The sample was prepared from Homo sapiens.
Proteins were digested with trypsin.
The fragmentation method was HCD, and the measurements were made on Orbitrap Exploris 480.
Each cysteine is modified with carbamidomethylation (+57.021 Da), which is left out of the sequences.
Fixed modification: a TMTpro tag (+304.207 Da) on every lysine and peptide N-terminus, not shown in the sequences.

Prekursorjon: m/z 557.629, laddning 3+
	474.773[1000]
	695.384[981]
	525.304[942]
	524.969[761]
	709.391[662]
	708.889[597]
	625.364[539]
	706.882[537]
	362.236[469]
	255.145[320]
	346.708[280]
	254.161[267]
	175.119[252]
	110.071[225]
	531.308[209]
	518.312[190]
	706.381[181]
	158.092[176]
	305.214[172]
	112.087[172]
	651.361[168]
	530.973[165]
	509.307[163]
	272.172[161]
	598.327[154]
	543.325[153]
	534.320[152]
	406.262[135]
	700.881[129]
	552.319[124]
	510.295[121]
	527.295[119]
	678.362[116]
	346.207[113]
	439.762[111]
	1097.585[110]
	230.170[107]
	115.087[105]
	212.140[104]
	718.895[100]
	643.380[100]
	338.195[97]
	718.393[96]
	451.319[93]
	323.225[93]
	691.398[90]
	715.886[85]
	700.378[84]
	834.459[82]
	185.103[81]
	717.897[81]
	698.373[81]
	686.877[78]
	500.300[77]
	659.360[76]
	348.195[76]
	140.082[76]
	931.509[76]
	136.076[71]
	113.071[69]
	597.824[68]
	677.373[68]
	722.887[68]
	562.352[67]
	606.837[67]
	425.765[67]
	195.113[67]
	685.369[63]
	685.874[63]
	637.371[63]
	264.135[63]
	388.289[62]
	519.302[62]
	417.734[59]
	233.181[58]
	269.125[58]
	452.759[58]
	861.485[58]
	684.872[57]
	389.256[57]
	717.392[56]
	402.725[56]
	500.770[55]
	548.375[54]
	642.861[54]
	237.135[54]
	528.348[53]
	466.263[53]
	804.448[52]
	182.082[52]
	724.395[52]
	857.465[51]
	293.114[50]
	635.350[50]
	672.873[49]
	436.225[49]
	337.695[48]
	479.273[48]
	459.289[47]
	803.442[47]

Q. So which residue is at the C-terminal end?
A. The residue is arginine (R).

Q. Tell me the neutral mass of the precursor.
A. M = (m/z − 1.00728) × 3 = 1669.865 Da.

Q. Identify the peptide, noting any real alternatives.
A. GPPS[Phospho]PRPAGPTPR
Match probability: 0.99

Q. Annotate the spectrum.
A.
y9^2 474.773
y7 695.384
precursor-98^3 iso1 525.304
precursor-98^3 524.969
b4-98 625.364
b1 362.236
y2-17 255.145
y2-18 254.161
y1 175.119
y1-17 158.092
intact tag 305.214
imm(R-17) 112.087
y2 272.172
y6 598.327
b9-98^2 552.319
y5 527.295
y7-17 678.362
b6-98^2 439.762
y8-17 834.459
y7^2 348.195
y9-17 931.509
y7-18 677.373
y8-17^2 417.734
a3 528.348
y9-17^2 466.263
PRPAG internal 479.273
b2 459.289